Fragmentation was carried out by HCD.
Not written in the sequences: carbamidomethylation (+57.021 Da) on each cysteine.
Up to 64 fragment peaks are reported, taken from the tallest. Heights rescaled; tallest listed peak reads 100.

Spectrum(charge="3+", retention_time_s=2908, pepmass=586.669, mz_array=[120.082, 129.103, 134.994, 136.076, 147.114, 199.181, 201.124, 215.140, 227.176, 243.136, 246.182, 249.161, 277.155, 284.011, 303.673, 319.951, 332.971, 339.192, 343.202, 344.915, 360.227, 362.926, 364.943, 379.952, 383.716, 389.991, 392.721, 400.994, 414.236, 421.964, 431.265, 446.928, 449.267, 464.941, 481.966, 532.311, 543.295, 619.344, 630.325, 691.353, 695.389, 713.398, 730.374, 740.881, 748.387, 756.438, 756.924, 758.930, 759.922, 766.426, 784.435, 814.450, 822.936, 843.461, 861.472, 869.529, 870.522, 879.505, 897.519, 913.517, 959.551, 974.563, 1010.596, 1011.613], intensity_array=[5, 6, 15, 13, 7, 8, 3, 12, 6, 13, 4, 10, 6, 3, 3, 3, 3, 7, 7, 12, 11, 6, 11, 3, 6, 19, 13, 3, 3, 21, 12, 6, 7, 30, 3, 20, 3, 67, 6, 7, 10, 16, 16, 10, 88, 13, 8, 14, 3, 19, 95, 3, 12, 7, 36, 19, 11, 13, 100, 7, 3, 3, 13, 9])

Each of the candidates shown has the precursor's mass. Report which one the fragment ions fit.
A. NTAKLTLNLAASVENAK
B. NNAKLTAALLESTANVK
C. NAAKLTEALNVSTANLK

Candidate B. Totals of matched b and y ions: 1 for A, 15 for B and 2 for C.

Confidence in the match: almost certain, 99%
Interpreted peaks: 129.103 -> y1-H2O; 147.114 -> y1; 199.181 -> int LL-CO; 215.140 -> int LT; 227.176 -> int LL; 243.136 -> int LE; 246.182 -> y2; 343.202 -> y3-NH3; 360.227 -> y3; 383.716 -> b8-H2O^2+; 392.721 -> b8^2+; 414.236 -> y4-NH3; 431.265 -> y4; 449.267 -> b9^2+; 532.311 -> y5; 619.344 -> y6; 695.389 -> b7-H2O; 713.398 -> b7; 730.374 -> y7-H2O; 748.387 -> y7; 756.438 -> a8; 766.426 -> b8-H2O; 784.435 -> b8; 843.461 -> y8-H2O; 861.472 -> y8; 869.529 -> a9; 879.505 -> b9-H2O; 897.519 -> b9; 974.563 -> y9; 1010.596 -> b10